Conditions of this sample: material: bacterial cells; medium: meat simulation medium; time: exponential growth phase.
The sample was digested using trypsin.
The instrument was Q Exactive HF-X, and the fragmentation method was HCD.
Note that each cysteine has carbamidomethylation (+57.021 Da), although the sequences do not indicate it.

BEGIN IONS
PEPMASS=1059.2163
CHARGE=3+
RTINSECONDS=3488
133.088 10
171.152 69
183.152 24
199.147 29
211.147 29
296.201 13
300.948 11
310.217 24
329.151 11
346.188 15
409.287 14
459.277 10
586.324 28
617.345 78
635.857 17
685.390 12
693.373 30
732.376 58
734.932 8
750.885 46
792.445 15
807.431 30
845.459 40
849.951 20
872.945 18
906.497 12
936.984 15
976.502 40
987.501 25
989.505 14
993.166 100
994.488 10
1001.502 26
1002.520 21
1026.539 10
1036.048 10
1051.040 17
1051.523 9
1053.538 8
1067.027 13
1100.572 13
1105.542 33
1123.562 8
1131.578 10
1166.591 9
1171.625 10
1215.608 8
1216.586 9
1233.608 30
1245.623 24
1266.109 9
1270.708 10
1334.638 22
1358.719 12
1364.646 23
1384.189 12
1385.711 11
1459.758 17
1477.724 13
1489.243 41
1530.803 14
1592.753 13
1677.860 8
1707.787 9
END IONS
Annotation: 346.188 y(3); 459.277 y(4); 617.345 y(6); 732.376 y(7); 845.459 y(8); 976.502 y(9); 1105.542 y(10); 1233.608 y(11); 1364.646 y(12); 1477.724 y(13); 1592.753 y(14); 1707.787 y(15); 1266.109 y(22)^2+; 1334.638 y(23)^2+; 1384.189 y(24)^2+; 1489.243 y(26)^2+; 993.166 y(26)^3+; 199.147 b(2); 296.201 b(3); 409.287 b(4); 685.390 b(12)^2+; 734.932 b(13)^2+; 792.445 b(14)^2+; 849.951 b(15)^2+; 906.497 b(16)^2+; 1036.048 b(18)^2+; 1100.572 b(19)^2+; 1215.608 y(11)-H2O; 1216.586 y(11)-NH3; 171.152 a(2); 1053.538 precursor-NH3^3+; 183.152 internal PI-CO; 211.147 internal PI; 310.217 internal VPI
Candidate peptides:
1) VVPIVHNRPIEDVN(deam)DIMQEMIDGTINGR (very strong)
Modified residues: deamidation on N14
Monoisotopic mass: 3174.5802 Da
Share of listed intensity explained: 64%
Measured neutral mass: 3174.627 Da